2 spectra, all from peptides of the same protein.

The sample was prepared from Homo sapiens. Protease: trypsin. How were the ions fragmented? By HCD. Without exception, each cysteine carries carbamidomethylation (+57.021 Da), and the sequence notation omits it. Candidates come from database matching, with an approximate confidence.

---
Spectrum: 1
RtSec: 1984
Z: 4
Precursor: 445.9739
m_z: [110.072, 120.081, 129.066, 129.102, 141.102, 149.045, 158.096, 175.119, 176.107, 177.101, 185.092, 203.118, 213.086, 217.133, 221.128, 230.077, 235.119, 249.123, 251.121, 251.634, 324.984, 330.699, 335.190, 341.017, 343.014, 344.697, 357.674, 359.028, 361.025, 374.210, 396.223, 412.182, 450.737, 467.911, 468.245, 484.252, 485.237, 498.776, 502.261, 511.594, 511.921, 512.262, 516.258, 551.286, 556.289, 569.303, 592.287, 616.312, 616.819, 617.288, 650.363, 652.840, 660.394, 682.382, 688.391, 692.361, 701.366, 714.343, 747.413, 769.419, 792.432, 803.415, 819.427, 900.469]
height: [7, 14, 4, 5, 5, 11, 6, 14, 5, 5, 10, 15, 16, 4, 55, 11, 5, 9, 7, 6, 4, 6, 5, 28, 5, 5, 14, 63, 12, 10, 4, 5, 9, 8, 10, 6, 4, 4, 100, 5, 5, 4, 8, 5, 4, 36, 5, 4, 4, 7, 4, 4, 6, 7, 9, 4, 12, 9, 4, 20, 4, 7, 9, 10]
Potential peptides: {"TFMPPRVTHPDPTER": "99%"}
Labelled peaks:
ion	m/z
y1	175.119
y4	502.261
y4^2	251.634
y5	617.288
y6	714.343
y6^2	357.674
y11^2	652.840
y12^2	701.366
y12^3	467.911
y13^3	511.594
b2	249.123
y4-H2O	484.252
y4-NH3	485.237
y12-H2O^2	692.361
a2	221.128
internal PPRVTH	688.391
imm(H)	110.072
imm(F)	120.081
y12^3 13C	468.245

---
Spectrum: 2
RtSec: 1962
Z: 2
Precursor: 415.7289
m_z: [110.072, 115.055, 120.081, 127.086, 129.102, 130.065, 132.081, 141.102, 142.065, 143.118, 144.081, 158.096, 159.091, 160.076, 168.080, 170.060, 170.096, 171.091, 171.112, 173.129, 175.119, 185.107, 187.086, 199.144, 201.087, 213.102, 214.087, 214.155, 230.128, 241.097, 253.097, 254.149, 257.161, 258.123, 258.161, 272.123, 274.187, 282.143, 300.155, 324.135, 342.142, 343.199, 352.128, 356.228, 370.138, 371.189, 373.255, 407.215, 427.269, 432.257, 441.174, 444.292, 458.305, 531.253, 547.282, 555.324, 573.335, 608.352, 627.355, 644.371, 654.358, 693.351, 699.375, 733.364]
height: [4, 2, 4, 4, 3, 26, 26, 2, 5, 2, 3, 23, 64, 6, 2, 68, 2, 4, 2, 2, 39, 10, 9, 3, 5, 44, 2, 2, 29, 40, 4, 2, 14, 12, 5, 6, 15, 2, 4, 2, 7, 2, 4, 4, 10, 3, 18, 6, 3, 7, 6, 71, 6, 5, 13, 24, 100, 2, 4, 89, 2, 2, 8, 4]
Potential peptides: {"WAEAVVR": "99%"}
Labelled peaks:
ion	m/z
y1	175.119
y2	274.187
y3	373.255
y4	444.292
y5	573.335
y6	644.371
b2	258.123
y2-NH3	257.161
y3-NH3	356.228
y4-NH3	427.269
y5-H2O	555.324
a2	230.128
parent-NH3^2	407.215
internal AV-CO	143.118
internal AV	171.112
internal VV	199.144
internal AE	201.087
internal AEA	272.123
internal EAV-H2O	282.143
internal EAV	300.155
internal AEAV	371.189
imm(W)	159.091

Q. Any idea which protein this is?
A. Transmembrane protein 79 (TMEM79, Q9BSE2).

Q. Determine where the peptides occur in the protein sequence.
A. TFMPPRVTHPDPTER (158-172), WAEAVVR (174-180).

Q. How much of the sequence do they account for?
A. Coverage: 22 of 394 residues, 6%.